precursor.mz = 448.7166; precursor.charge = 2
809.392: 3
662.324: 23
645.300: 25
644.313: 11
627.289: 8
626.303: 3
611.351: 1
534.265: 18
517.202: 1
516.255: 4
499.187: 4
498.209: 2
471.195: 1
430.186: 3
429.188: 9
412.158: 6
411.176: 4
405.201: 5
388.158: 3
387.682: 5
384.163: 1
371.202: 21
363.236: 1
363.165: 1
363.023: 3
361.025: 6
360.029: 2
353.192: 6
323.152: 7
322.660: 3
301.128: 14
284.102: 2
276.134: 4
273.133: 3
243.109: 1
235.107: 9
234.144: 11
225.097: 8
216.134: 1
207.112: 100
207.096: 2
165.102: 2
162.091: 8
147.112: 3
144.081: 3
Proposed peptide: SFQYHSK - near certain
Modified residues: none; Calculated mass: 895.4188 Da; Precursor error: -0.2 ppm; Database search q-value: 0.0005; Protein match: Plasminogen (Plg, Q01177); Organism: Rattus norvegicus
Ion assignments:
a2 207.112
y5-17 645.300
y5 662.324
y3 371.202
y4 534.265
internal YH 301.128
y5-18 644.313
y2 234.144
internal QYH 429.188
b2 235.107
internal HS 225.097
y5-17^2 323.152
y3-18 353.192
y6^2 405.201
internal FQ 276.134
y4-18 516.255
y5-18^2 322.660
internal YH-28 273.133
y6 809.392
y1 147.112
internal YHS 388.158
b3 363.165
y2-18 216.134

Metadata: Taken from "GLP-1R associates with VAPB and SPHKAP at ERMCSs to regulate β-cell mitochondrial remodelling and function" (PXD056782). Species sampled: Rattus norvegicus. Conditions of this sample: material: beta cell line (insulinoma cells); extract: anti-FLAG co-immunoprecipitate, on-bead tryptic digest. The proteins had been digested by trypsin. Peptides were fragmented with HCD and the spectra were recorded on Q Exactive.